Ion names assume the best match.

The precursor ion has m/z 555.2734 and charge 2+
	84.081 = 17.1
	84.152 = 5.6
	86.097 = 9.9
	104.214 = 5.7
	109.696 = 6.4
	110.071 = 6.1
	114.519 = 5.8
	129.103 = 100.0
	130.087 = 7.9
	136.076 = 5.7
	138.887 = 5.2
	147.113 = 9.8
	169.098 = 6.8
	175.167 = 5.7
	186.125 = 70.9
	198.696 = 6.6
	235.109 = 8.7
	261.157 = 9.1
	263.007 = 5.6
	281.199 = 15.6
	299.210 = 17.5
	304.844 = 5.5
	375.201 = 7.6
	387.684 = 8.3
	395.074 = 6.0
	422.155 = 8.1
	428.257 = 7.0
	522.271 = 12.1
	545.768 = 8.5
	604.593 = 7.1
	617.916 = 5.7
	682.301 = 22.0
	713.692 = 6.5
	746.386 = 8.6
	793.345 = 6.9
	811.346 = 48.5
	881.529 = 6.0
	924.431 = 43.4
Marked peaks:
mz,ion
84.081,K-17 immonium
86.097,L/I immonium
129.103,y_1-18
130.087,y_1-17
147.113,y_1
169.098,b_2-17
186.125,b_2
261.157,y_2
281.199,b_3-18
299.210,b_3
375.201,y_3
422.155,internal C[Carbamidomethyl]FN
428.257,b_4
522.271,y_4
682.301,y_5
811.346,y_6
924.431,y_7
Candidate: GKIEC[Carbamidomethyl]FNNK
Match confidence: 99%
Formula: C47H76N14O15S
Calculated mass: 1108.5335 Da
Error: -1.2 ppm
Cleavages seen: 7 of 8
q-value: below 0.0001
Neutral mass: 1108.532 Da

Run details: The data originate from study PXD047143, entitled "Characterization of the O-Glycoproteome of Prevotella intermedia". This one is from Prevotella intermedia ATCC 25611 = DSM 20706. Sample details: strain: ATCC 25611. Protease: trypsin. Recorded on Orbitrap Fusion Lumos.